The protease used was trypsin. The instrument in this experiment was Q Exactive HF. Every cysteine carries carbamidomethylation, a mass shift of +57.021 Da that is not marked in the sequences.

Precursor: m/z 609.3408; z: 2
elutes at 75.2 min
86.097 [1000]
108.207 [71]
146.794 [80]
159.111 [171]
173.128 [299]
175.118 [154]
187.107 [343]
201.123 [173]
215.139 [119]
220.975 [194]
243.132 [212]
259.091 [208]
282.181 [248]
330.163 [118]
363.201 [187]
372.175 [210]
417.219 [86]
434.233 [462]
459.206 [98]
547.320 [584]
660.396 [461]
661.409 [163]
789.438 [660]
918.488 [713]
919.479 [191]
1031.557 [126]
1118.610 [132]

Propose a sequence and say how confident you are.
1. VSIEEILATSR: 0.99

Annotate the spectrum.
y1: 175.118
y3: 363.201
y4: 434.233
y5: 547.320
y6: 660.396
y7: 789.438
y8: 918.488
y9: 1031.557
y10: 1118.610
b2: 187.107
b3-H2O: 282.181
a2: 159.111
int. SI-CO: 173.128
int. SI: 201.123
int. IE-CO: 215.139
int. IE: 243.132
int. EE: 259.091
int. SIE: 330.163
int. IEE: 372.175
int. SIEE: 459.206
L/I immonium: 86.097

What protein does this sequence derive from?
DNA topoisomerase 4 subunit A (parC, P72525, Streptococcus pneumoniae), residues 717 to 727.